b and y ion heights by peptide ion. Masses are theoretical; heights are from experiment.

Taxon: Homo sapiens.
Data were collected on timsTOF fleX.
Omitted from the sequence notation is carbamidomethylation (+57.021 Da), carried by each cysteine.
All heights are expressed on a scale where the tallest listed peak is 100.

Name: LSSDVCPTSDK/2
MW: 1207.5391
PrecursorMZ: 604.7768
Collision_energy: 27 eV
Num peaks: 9
450.219 32 y4
502.251 85 b5
547.272 47 y5
707.303 12 y6
806.371 100 y7
921.398 60 y8
1008.430 52 y9
1062.441 69 b10
1095.462 32 y10

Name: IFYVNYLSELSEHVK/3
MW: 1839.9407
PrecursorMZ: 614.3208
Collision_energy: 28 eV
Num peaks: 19
261.160 48 b2
383.240 40 y3
464.740 73 y8(2+)
512.283 19 y4
521.282 58 y9(2+)
523.292 44 b4
599.315 65 y5
637.334 51 b5
659.836 66 y11(2+)
709.370 71 y12(2+)
712.399 69 y6
790.901 100 y13(2+)
800.398 31 b6
841.441 68 y7
864.436 49 y14(2+)
928.473 84 y8
1041.557 31 y9
1129.556 43 b9
1318.664 39 y11

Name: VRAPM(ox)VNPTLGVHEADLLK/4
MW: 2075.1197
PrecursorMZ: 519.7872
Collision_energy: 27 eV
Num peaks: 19
286.155 58 b5(2+)
327.214 53 b3
373.281 16 y3
441.237 54 b8(2+)
488.308 36 y4
547.814 37 y10(2+)
559.345 22 y5
571.302 79 b5
598.338 38 y11(2+)
646.864 100 y12(2+)
670.370 41 b6
688.388 39 y6
784.413 20 b7
825.446 35 y7
852.430 6 b16(2+)
924.515 33 y8
981.536 27 y9
982.514 17 b9
1094.620 13 y10

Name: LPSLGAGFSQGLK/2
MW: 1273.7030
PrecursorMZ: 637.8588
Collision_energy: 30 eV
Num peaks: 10
411.260 27 b4
532.309 43 y5
679.377 31 y6
736.399 32 y7
743.409 14 b8
807.436 32 y8
864.457 100 y9
977.541 36 y10
1064.573 61 y11
1128.605 9 b12

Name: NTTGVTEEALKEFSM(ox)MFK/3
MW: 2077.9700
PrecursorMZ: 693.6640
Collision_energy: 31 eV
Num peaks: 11
374.167 39 b4
659.289 23 y5
688.833 40 y11(2+)
753.354 52 y12(2+)
803.878 61 y13(2+)
806.358 24 y6
853.412 63 y14(2+)
881.923 26 y15(2+)
932.447 100 y16(2+)
982.971 53 y17(2+)
1063.495 23 y8

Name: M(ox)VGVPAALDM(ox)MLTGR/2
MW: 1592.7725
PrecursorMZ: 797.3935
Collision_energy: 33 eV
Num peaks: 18
232.140 27 y2
304.133 58 b3
333.188 44 y3
403.201 73 b4
500.254 38 b5
571.291 17 b6
577.313 43 y5
642.328 45 b7
755.412 30 b8
839.375 26 y7
870.439 26 b9
952.459 40 y8
1017.474 17 b10
1023.496 34 y9
1094.533 27 y10
1191.586 100 y11
1261.599 46 b12
1347.676 30 y13

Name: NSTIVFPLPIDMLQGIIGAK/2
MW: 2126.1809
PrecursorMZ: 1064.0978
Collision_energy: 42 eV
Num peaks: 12
388.255 50 y4
416.214 45 b4
515.282 100 b5
662.351 49 b6
686.420 31 y7
799.504 65 y8
969.540 50 b9
1197.651 35 b11
1255.708 10 y12
1328.692 40 b12
1465.845 11 y14
1612.913 54 y15

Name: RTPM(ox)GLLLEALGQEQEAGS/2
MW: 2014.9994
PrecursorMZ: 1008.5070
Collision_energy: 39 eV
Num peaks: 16
491.210 55 y5
559.266 33 b5
620.252 45 y6
672.350 100 b6
748.311 60 y7
785.434 67 b7
805.332 25 y8
898.518 79 b8
918.416 12 y9
989.453 26 y10
1027.560 80 b9
1098.598 12 b10
1118.496 47 y11
1211.682 54 b11
1514.770 56 y15
1525.804 11 b14

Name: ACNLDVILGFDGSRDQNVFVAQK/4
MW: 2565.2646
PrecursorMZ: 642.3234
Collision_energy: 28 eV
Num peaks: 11
450.236 36 y12(3+)
574.229 19 b5
673.297 42 b6
674.852 49 y12(2+)
732.365 100 y13(2+)
786.381 51 b7
805.457 36 y7
805.900 11 y14(2+)
834.410 85 y15(2+)
890.952 35 y16(2+)
933.515 37 y8

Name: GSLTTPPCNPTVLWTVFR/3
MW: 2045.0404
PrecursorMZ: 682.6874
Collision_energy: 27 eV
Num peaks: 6
522.303 54 y4
708.383 79 y5
793.911 100 y13(2+)
821.467 56 y6
894.959 79 y15(2+)
1118.636 62 y9

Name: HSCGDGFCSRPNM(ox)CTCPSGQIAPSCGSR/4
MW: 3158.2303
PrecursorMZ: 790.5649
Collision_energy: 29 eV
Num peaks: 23
332.148 44 y6(2+)
367.666 50 y7(2+)
424.208 65 y8(2+)
479.203 39 y4
566.235 17 y5
582.719 49 b10(2+)
608.791 44 y12(2+)
663.288 100 y6
688.806 54 y13(2+)
734.325 54 y7
761.267 29 b7
761.785 80 b13(2+)
847.409 61 y8
892.324 66 b15(2+)
921.298 37 b8
972.339 69 b16(2+)
975.468 16 y9
1032.489 30 y10
1092.892 43 b19(2+)
1156.922 56 b20(2+)
1213.464 25 b21(2+)
1216.574 22 y12
1248.982 23 b22(2+)